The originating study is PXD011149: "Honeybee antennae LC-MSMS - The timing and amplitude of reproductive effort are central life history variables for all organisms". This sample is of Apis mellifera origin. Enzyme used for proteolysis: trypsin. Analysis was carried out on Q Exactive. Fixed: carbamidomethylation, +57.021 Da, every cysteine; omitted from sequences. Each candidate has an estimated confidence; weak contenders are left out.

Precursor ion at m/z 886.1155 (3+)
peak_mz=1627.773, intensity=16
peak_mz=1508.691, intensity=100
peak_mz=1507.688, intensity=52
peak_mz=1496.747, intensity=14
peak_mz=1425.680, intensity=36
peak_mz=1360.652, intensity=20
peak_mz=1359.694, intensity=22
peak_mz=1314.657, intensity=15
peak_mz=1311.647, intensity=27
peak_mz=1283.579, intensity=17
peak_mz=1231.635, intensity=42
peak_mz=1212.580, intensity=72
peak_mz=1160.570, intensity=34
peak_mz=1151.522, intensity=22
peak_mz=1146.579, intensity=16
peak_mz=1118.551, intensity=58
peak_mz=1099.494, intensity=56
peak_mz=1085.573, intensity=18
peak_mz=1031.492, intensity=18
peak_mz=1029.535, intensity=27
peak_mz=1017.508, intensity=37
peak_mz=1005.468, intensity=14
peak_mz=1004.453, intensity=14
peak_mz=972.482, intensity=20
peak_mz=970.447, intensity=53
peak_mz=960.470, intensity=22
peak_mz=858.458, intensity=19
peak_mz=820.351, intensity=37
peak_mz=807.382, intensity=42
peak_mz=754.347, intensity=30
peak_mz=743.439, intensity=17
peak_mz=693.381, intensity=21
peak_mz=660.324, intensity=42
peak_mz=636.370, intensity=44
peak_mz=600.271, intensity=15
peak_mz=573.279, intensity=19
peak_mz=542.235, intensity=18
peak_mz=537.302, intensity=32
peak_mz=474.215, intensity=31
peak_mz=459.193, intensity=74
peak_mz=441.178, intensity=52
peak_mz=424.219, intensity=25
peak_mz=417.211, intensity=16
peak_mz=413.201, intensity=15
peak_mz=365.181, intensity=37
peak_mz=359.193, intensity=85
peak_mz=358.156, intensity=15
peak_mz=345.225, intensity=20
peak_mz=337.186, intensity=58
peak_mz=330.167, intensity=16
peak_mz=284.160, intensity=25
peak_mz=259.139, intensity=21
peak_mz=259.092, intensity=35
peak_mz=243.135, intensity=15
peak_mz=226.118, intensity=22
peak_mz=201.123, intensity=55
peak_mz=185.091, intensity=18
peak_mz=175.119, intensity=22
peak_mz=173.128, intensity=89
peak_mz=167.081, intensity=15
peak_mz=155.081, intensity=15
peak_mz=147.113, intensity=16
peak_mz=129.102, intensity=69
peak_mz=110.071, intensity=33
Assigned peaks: [(1118.55, "y10"), (337.19, "a4"), (1231.64, "y11"), (365.18, "b4"), (1017.51, "y9"), (1425.68, "b13"), (1160.57, "b11"), (110.07, "imm. H"), (1029.54, "b10"), (175.12, "y1"), (1359.69, "y12"), (345.23, "y3"), (743.44, "y7"), (1146.58, "y20^2"), (1627.77, "y14"), (1496.75, "y13")]
Leading candidate: (-17.03)-QPGVIDSHLVMHQLTCNGVLEGIR, fairly confident
PTMs: cyclisation to pyroglutamate on the N-terminus
Formula: C114H186N34O35S2
Protein match: Myosin heavy chain, muscle isoform X13 (LOC409843, A0A7M7IMM0)
Protein positions: 685-708
Taxon: Apis mellifera
Measured neutral mass: 2655.325 Da